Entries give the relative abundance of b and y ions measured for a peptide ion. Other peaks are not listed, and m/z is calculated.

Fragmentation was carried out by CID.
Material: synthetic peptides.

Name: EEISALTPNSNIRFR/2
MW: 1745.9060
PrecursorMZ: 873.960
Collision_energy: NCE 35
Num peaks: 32
259.092 30 b2
322.187 60 y2
372.177 63 b3
459.209 30 b4
478.288 27 y3
502.275 113 y8++
530.246 96 b5
591.373 60 y4
609.341 76 y10++
643.330 56 b6
644.860 104 y11++
688.376 229 y12++
705.415 69 y5
713.370 44 b13++
744.918 999 y13++
792.448 100 y6
809.439 715 y14++
841.430 536 b8
906.490 28 y7
955.473 43 b9
1003.543 286 y8
1042.505 40 b10
1104.591 116 y9
1156.548 36 b11
1217.675 52 y10
1269.632 18 b12
1288.712 19 y11
1375.744 42 y12
1425.733 46 b13
1488.828 27 y13
1572.802 147 b14
1617.871 20 y14

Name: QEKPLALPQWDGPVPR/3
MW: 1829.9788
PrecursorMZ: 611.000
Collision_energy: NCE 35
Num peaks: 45
175.119 2 y1
186.124 1 y3++
234.650 3 y4++
242.132 5 b4++
258.108 4 b2
263.161 4 y5++
272.172 52 y2
320.674 2 y6++
334.192 3 b6++
371.240 7 y3
386.203 9 b3
390.734 43 b7++
413.714 35 y7++
439.261 20 b8++
468.293 53 y4
477.743 4 y8++
483.256 8 b4
503.290 80 b9++
525.314 182 y5
526.270 999 y9++
582.812 92 y10++
596.330 122 b10++
596.340 122 b5
618.330 5 y11++
640.341 136 y6
653.843 68 b11++
667.377 29 b6
674.872 1 y12++
682.354 42 b12++
723.399 27 y13++
730.880 7 b13++
780.414 365 b14++
780.461 365 b7
787.446 22 y14++
826.421 121 y7
851.967 11 y15++
877.514 4 b8
954.479 19 y8
1005.573 18 b9
1051.532 69 y9
1164.616 3 y10
1235.653 2 y11
1306.679 1 b11
1348.737 1 y12
1363.700 1 b12

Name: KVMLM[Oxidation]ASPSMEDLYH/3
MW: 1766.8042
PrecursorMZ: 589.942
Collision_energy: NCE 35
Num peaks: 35
228.171 13 b2
274.129 3 y4++
310.169 55 b5++
319.140 60 y2
338.650 35 y5++
345.688 52 b6++
359.211 35 b3
389.204 513 b7++
404.171 79 y6++
432.224 53 y3
437.730 32 b8++
472.295 132 b4
481.246 101 b9++
496.213 889 y8++
547.251 258 y4
575.248 136 y10++
611.287 127 b11++
619.331 106 b5
668.801 56 b12++
676.294 250 y5
690.368 135 b6
705.307 48 y12++
725.343 58 b13++
770.828 170 y13++
777.400 531 b7
806.875 340 b14++
807.334 250 y6
820.362 999 y14++
874.453 8 b8
894.366 58 y7
961.485 34 b9
991.419 375 y8
1078.451 12 y9
1092.525 17 b10
1149.488 5 y10

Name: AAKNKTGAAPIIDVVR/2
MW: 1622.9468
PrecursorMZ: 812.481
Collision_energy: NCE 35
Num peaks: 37
271.176 19 b3
274.187 10 y2
373.256 172 y3
385.219 122 b4
407.233 4 b9++
477.293 3 y9++
488.283 62 y4
512.301 7 b11++
513.314 137 b5
556.327 1 y11++
601.367 45 y5
614.362 72 b6
620.375 41 y12++
626.356 9 b13++
671.383 68 b7
675.891 5 b14++
677.396 102 y13++
714.451 16 y6
725.425 37 b15++
741.444 272 y14++
742.421 147 b8
776.962 23 y15++
811.504 1 y7
813.458 3 b9
882.541 354 y8
910.510 7 b10
953.578 159 y9
1010.599 825 y10
1023.595 22 b11
1111.647 999 y11
1136.679 45 b12
1239.742 226 y12
1251.706 130 b13
1350.774 12 b14
1353.785 119 y13
1449.842 40 b15
1481.880 2 y14

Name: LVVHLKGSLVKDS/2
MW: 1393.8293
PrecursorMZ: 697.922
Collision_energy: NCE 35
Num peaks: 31
213.160 35 b2
221.077 5 y2
312.228 17 b3
349.172 185 y3
353.193 5 y7++
374.247 9 b7++
417.240 4 y8++
448.240 69 y4
449.287 147 b4
473.782 8 y9++
474.305 15 b9++
523.840 86 b10++
542.311 218 y10++
561.324 31 y5
562.371 280 b5
587.887 638 b11++
591.846 702 y11++
641.380 46 y12++
645.401 999 b12++
648.356 43 y6
690.466 53 b6
705.378 65 y7
747.488 34 b7
833.473 214 y8
834.520 194 b8
946.557 207 y9
947.604 185 b9
1046.672 698 b10
1083.616 156 y10
1174.767 13 b11
1182.684 57 y11

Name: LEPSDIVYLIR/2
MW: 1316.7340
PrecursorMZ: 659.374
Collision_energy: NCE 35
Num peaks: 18
332.213 1 y5++
388.755 1 y6++
427.219 6 b4
446.269 1 y7++
538.311 609 y9++
542.246 26 b5
564.350 229 y4
602.832 49 y10++
663.419 221 y5
754.398 100 b7
776.503 104 y6
891.530 102 y7
917.461 45 b8
978.562 67 y8
1030.546 58 b9
1075.615 999 y9
1143.630 68 b10
1204.657 3 y10

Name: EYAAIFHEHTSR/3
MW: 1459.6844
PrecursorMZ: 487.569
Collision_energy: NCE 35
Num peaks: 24
175.119 2 y1
250.632 7 y4++
262.151 2 y2
293.113 17 b2
315.154 11 y5++
363.199 25 y3
364.150 8 b3
383.683 84 y6++
416.703 8 b7++
435.187 5 b4
457.217 999 y7++
481.224 6 b8++
500.258 3 y4
513.759 707 y8++
548.271 5 b5
549.278 211 y9++
549.754 211 b9++
584.797 262 y10++
629.300 4 y5
666.328 5 y11++
695.340 2 b6
766.359 1 y6
832.399 1 b7
961.441 1 b8

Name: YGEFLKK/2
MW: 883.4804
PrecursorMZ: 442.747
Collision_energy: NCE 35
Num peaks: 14
147.113 171 y1
221.092 497 b2
268.184 4 y4++
275.208 149 y2
332.705 65 y5++
350.135 319 b3
361.216 224 y6++
388.292 219 y3
497.203 133 b4
535.360 680 y4
610.287 261 b5
664.403 599 y5
721.424 999 y6
738.382 117 b6

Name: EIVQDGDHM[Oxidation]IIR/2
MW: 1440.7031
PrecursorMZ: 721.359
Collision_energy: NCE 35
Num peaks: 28
243.134 103 b2
288.203 82 y2
342.202 51 b3
401.287 113 y3
429.219 61 y7++
470.261 32 b4
486.732 49 y8++
521.219 9 b9++
548.323 151 y4
550.761 204 y9++
577.761 3 b10++
585.288 109 b5
600.296 999 y10++
634.303 15 b11++
642.309 10 b6
656.838 229 y11++
685.381 350 y5
757.336 55 b7
800.408 73 y6
857.430 662 y7
894.395 92 b8
972.457 482 y8
1041.431 50 b9
1100.515 310 y9
1154.515 66 b10
1199.584 102 y10
1267.599 152 b11
1312.668 1 y11

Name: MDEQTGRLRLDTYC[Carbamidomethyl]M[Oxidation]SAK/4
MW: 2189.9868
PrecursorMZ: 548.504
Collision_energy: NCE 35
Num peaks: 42
218.150 41 y2
226.612 38 y4++
247.075 576 b2
305.182 80 y3
306.628 79 y5++
363.182 23 b9+++
376.117 117 b3
388.159 109 y6++
409.677 21 b7++
439.219 603 b11+++
452.217 218 y4
466.219 76 b8++
472.902 195 b12+++
496.197 143 y8++
504.176 236 b4
510.590 218 y12+++
527.256 376 b13+++
552.739 39 y9++
563.280 425 y14+++
580.599 36 b14+++
605.224 26 b5
612.248 607 y5
629.611 84 b15+++
630.789 35 y10++
658.325 163 b11++
658.622 163 b16+++
662.245 46 b6
682.301 999 b17+++
708.849 893 b12++
765.382 91 y12++
775.311 52 y6
790.380 385 b13++
844.416 6 y14++
870.396 114 b14++
876.359 347 y7
908.446 17 y15++
931.430 8 b8
943.913 43 b15++
972.967 6 y16++
987.429 2 b16++
991.386 7 y8
1104.470 11 y9

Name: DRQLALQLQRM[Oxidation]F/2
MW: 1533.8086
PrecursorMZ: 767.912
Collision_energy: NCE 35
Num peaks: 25
272.135 258 b2
313.122 109 y2
349.203 16 b6++
400.194 131 b3
413.233 35 b7++
469.223 172 y3
476.258 28 y7++
513.278 215 b4
568.318 265 y9++
584.315 315 b5
597.281 158 y4
611.854 988 b10++
632.348 94 y10++
685.372 999 b11++
697.399 555 b6
825.458 509 b7
838.424 269 y6
938.542 455 b8
951.508 351 y7
1022.545 255 y8
1066.600 373 b9
1135.629 124 y9
1222.702 35 b10
1263.688 240 y10
1369.737 5 b11

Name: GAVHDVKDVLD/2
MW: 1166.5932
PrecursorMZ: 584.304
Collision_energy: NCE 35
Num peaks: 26
228.134 20 b3
247.129 177 y2
290.148 3 b6++
295.163 1 y5++
346.197 25 y3
354.195 39 b7++
365.193 141 b4
402.211 34 y7++
411.709 147 b8++
461.224 303 y4
461.243 303 b9++
470.740 723 y8++
480.220 211 b5
517.785 999 b10++
520.275 175 y9++
555.793 42 y10++
579.289 31 b6
589.319 44 y5
688.388 150 y6
707.383 136 b7
803.415 271 y7
822.410 147 b8
921.479 333 b9
940.473 115 y8
1034.563 26 b10
1039.542 6 y9

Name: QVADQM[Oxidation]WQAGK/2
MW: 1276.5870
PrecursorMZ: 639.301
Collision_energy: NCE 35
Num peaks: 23
204.134 268 y2
228.134 150 b2
275.171 697 y3
295.158 2 y5++
299.171 73 b3
403.230 443 y4
414.198 128 b4
432.705 123 y7++
490.219 484 y8++
525.737 613 y9++
542.257 35 b5
575.271 47 y10++
589.309 733 y5
689.292 50 b6
736.345 561 y6
864.403 377 y7
875.372 119 b7
979.430 315 y8
1003.430 154 b8
1050.467 999 y9
1074.467 176 b9
1131.489 60 b10
1149.536 23 y10

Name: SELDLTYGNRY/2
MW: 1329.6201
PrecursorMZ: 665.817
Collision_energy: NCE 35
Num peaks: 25
182.081 1 y1
217.082 143 b2
330.166 137 b3
338.182 89 y2
387.182 2 y6++
443.725 40 y7++
445.193 234 b4
452.225 172 y3
501.238 13 y8++
509.247 976 y4
557.780 732 y9++
558.277 732 b5
575.280 898 b10++
622.301 5 y10++
659.325 2 b6
672.310 923 y5
773.358 999 y6
822.388 228 b7
879.409 60 b8
886.442 285 y7
993.452 40 b9
1001.469 330 y8
1114.553 207 y9
1149.553 85 b10
1243.595 1 y10